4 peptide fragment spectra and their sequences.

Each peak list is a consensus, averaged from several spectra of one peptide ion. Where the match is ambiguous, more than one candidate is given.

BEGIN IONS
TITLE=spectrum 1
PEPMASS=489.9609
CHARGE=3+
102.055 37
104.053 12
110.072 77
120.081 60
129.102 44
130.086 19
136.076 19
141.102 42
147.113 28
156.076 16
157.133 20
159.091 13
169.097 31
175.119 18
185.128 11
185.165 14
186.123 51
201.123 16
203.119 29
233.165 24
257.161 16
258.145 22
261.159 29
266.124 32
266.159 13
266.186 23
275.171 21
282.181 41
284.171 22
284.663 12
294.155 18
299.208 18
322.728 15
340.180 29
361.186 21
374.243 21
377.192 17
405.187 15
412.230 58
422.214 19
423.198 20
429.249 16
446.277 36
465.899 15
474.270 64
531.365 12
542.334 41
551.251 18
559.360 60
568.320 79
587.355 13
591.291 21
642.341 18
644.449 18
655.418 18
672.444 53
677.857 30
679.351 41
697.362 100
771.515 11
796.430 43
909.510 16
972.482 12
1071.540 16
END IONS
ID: (cam)-IKFLLVEGVHQK, probability 90%; else IK(cam)FLLVEGVHQK, probability 10%
Localization is not certain.
Modifications: carbamidomethylation on the N-terminus | Share of listed intensity explained: 68%
Assignments for the first candidate:
m/z 102.06: immonium E
m/z 110.07: immonium H
m/z 120.08: immonium F
m/z 129.10: y1-H2O
m/z 130.09: y1-NH3
m/z 141.10: b2-H2O++
m/z 147.11: y1
m/z 233.17: internal FL-CO
m/z 257.16: y2-H2O
m/z 258.15: y2-NH3
m/z 261.16: internal FL
m/z 266.12: internal HQ
m/z 275.17: y2
m/z 282.18: b2-NH3
m/z 284.66: y5++
m/z 294.16: internal GVH
m/z 299.21: b2
m/z 340.18: y6-H2O++
m/z 374.24: internal FLL
m/z 412.23: y3
m/z 422.21: internal GVHQ
m/z 423.20: internal EGVH
m/z 429.25: b3-NH3
m/z 446.28: b3
m/z 531.37: a4
m/z 542.33: b4-NH3
m/z 559.36: b4
m/z 568.32: y5
m/z 644.45: a5
m/z 655.42: b5-NH3
m/z 672.44: b5
m/z 679.35: y6-H2O
m/z 697.36: y6
m/z 771.52: b6
m/z 796.43: y7
m/z 909.51: y8

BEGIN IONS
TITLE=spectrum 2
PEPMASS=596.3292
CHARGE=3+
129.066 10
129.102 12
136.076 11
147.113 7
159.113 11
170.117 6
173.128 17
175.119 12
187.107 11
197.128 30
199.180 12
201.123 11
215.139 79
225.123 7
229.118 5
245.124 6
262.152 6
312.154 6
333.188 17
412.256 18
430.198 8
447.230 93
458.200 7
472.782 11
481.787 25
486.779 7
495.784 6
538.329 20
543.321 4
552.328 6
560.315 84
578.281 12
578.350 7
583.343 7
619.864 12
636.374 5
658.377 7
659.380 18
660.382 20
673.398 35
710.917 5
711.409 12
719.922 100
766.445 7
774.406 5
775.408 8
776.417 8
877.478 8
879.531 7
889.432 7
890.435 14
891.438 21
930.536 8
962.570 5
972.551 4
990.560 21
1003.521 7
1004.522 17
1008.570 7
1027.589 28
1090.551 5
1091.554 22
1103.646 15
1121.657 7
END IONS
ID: EIS(ac)LM(ox)KPGSLLINASR, probability 99%
Modifications: acetylation on S3 and oxidation on M5 | Share of listed intensity explained: 39%
Assignments:
m/z 175.12: y1
m/z 215.14: a2
m/z 225.12: b2-H2O
m/z 245.12: y2-NH3
m/z 262.15: y2
m/z 333.19: y3
m/z 412.26: internal LINA
m/z 447.23: y4
m/z 560.32: y5
m/z 578.35: y11++
m/z 673.40: y6
m/z 930.54: y9
m/z 1027.59: y10

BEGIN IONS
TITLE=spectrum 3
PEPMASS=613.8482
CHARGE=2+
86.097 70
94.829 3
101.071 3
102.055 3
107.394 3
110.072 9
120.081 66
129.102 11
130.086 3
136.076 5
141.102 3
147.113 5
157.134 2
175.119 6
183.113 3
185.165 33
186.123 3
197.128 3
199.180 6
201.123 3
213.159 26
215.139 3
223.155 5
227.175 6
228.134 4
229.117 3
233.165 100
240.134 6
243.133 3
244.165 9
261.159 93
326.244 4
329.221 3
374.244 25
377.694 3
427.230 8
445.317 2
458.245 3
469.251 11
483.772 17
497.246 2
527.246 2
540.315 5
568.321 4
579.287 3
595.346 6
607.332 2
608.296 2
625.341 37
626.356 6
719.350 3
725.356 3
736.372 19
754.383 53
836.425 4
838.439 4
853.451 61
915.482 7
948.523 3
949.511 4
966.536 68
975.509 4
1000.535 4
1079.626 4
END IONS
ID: FLLVEGVH(cam)QK, probability 99%
Modifications: carbamidomethylation on H8 | Share of listed intensity explained: 87%
Assignments:
m/z 86.10: immonium L/I
m/z 101.07: immonium Q
m/z 102.06: immonium E
m/z 110.07: immonium H
m/z 120.08: immonium F
m/z 129.10: y1-H2O
m/z 130.09: y1-NH3
m/z 147.11: y1
m/z 185.17: internal LV-CO
m/z 199.18: internal LL-CO
m/z 201.12: internal VE-CO
m/z 213.16: internal LV
m/z 227.18: internal LL
m/z 229.12: internal VE
m/z 233.17: a2
m/z 261.16: b2
m/z 326.24: internal LLV
m/z 374.24: b3
m/z 377.69: y6++
m/z 427.23: y7++
m/z 469.25: y3
m/z 483.77: y8++
m/z 540.32: y9++
m/z 568.32: y4
m/z 625.34: y5
m/z 736.37: y6-H2O
m/z 754.38: y6
m/z 836.43: y7-NH3
m/z 853.45: y7
m/z 948.52: y8-H2O
m/z 949.51: y8-NH3
m/z 966.54: y8
m/z 1079.63: y9

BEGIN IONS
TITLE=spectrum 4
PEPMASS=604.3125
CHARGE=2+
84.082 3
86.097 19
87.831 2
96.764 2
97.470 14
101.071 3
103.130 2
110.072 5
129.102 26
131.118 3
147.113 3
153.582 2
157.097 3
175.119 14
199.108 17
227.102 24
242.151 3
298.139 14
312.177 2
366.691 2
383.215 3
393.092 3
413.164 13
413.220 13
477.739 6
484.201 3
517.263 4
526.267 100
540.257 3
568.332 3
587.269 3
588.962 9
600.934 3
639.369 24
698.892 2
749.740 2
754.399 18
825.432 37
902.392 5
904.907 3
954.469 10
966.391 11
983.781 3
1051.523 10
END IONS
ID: GVPEANAK(cm)AHR, probability 99%
Modifications: carboxymethylation on K8 | Share of listed intensity explained: 59%
Assignments:
m/z 110.07: immonium H
m/z 129.10: a2
m/z 157.10: b2
m/z 175.12: y1
m/z 199.11: internal PE-CO
m/z 227.10: internal PE
m/z 298.14: internal PEA
m/z 312.18: y2
m/z 383.22: y3
m/z 413.22: b8++
m/z 477.74: y8++
m/z 517.26: b10++
m/z 526.27: y9++
m/z 754.40: y6
m/z 954.47: y8
m/z 1051.52: y9

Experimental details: In terms of species, the sample is from Escherichia coli. Ion dissociation was performed by HCD.